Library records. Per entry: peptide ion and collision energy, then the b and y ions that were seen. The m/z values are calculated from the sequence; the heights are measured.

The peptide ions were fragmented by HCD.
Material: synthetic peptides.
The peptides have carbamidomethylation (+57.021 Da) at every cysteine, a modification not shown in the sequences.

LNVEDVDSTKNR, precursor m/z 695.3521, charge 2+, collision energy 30
175.119 7 y1+
228.134 100 b2+
289.162 8 y2+
327.203 22 b3+
410.220 3 y7++
417.257 5 y3+
456.245 6 b4+
467.733 6 y8++
518.305 5 y4+
532.254 17 y9++
571.272 10 b5+
581.789 49 y10++
605.337 32 y5+
638.810 33 y11++
670.341 3 b6+
720.363 45 y6+
785.368 2 b7+
819.432 31 y7+
934.459 60 y8+
1063.501 71 y9+
1162.570 35 y10+
1215.585 1 b11+
1276.613 4 y11+

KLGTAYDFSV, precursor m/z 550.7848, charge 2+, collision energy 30
118.086 63 y1+
205.118 100 y2+
242.186 4 b2+
299.208 2 b3+
352.187 6 y3+
375.195 4 b7++
400.255 2 b4+
471.293 10 b5+
492.245 6 b9++
634.356 19 b6+
749.383 77 b7+
896.451 72 b8+
983.483 42 b9+

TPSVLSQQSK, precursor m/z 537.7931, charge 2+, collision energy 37
147.113 12 y1+
199.108 57 b2+
234.145 22 y2+
286.140 23 b3+
345.693 2 y6++
362.203 27 y3+
385.208 9 b4+
487.269 31 y9++
490.262 14 y4+
498.292 4 b5+
577.294 93 y5+
585.324 1 b6+
690.378 100 y6+
713.383 2 b7+
789.446 41 y7+
841.441 2 b8+
876.479 81 y8+
973.531 6 y9+

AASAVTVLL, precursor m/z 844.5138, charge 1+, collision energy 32
143.081 9 b2+
230.114 37 b3+
245.186 51 y2+
301.151 100 b4+
400.219 86 b5+
501.267 91 b6+
600.335 29 b7+
713.419 14 b8+

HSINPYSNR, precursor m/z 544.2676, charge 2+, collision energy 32
175.119 10 y1+
225.098 100 b2+
289.162 2 y2+
318.659 2 y5++
338.182 15 b3+
375.680 2 y6++
376.194 5 y3+
452.225 21 b4+
539.257 5 y4+
636.310 70 y5+
712.341 2 b6+
750.353 58 y6+
863.437 78 y7+
913.416 1 b8+
950.469 95 y8+